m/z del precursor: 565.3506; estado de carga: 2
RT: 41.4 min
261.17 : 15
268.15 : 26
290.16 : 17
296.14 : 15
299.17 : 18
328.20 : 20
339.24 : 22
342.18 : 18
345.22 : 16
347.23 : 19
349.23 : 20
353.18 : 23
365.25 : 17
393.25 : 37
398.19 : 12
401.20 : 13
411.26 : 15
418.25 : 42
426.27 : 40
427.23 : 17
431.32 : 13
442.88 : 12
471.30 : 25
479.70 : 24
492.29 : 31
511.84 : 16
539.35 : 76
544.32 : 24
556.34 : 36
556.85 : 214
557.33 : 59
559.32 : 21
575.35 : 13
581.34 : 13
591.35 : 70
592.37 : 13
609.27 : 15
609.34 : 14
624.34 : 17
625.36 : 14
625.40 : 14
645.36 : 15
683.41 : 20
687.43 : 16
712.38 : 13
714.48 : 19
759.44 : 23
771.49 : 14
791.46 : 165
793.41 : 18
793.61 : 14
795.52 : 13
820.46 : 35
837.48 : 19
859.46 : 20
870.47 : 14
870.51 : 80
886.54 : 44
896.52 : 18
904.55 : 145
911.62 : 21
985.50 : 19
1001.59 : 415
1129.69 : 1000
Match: KPLSLPFSLK - 99%
Modified residues: none
Chemical formula: C55H92N12O13
Mass error: -3.6 ppm
Matched intensity: 72%
Backbone bonds with an ion: 8 of 9
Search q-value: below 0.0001
Protein: YceI/cytochrome b561 periplasmic protein (CCNA_03502, A0A0H3CF39)
Organism: Caulobacter vibrioides
Neutral mass: 1128.687 Da
Fragment annotation: b3 at 339.24; y3 at 347.23; internal-PLSL at 411.26; b4 at 426.27; b9²⁺ at 492.29; b5 at 539.35; prec-H2O²⁺ at 556.34; prec-NH3²⁺ at 556.85; y5 at 591.35; y7 at 791.46; b8 at 870.51; y8-H2O at 886.54; y8 at 904.55; y9 at 1001.59; prec at 1129.69

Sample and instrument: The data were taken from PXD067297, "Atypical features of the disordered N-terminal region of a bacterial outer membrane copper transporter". Sample from Caulobacter vibrioides NA1000. The sample: strain: NA1000; medium: PYE. Digest: trypsin. The experiment used timsTOF Pro as its mass spectrometer.